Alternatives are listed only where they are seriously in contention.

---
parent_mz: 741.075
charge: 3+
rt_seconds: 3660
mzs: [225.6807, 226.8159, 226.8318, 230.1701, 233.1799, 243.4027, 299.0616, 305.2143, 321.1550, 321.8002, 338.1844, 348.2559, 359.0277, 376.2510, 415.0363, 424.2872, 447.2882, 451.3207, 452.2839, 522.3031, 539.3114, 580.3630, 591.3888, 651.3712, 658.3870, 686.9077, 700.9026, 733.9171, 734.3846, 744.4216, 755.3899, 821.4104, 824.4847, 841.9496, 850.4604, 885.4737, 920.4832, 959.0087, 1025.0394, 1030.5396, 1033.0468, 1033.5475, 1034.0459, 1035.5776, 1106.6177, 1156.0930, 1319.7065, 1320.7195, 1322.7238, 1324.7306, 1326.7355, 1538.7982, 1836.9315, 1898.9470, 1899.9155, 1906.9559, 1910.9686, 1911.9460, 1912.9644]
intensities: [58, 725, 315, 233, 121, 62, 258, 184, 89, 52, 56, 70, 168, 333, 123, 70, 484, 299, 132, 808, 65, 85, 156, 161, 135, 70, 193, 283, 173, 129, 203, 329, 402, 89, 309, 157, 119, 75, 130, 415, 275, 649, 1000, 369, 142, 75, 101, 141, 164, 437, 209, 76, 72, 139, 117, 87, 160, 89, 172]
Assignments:
338.1844: y2
522.3031: y4
734.3846: y6
821.4104: y7
920.4832: y8
733.9171: y10 2+
841.9496: y12 2+
885.4737: y13 2+
452.2839: b1
539.3114: b2
755.3899: b4
651.3712: b6 2+
700.9026: b7 2+
744.4216: b8 2+
850.4604: b10 2+
321.1550: y2-NH3
424.2872: a1
305.2143: whole tag
Likeliest peptide: [TMTpro]-FSTDNK[TMTpro]VSPDAIYR
Match probability: 99%
PTMs: a TMTpro tag on the N-terminus and a TMTpro tag on K6; Formula: C87[13C]14H159N21[15N]4O30; Share of listed intensity explained: 28%; Protein match: Putative acetyltransferase (Bd0589, Q6MQ91); Species: Bdellovibrio bacteriovorus; Residues whose order the peaks leave open: T3-D4, N5-K6, P9-D10, A11-I12, Y13-R14

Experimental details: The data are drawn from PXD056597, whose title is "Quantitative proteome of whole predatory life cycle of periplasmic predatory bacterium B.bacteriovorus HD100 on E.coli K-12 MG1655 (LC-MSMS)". The analysed material came from Bdellovibrio bacteriovorus HD100. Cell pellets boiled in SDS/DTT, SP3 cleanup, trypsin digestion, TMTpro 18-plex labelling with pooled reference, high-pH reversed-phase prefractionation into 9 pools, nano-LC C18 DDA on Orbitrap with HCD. Sample details: strain: HD100 and K-12 MG1655; material: cell pellet; genotype: wild type; medium: Ca/HEPES buffer. Digestion protease: trypsin. The measurements were made on Orbitrap Fusion Lumos.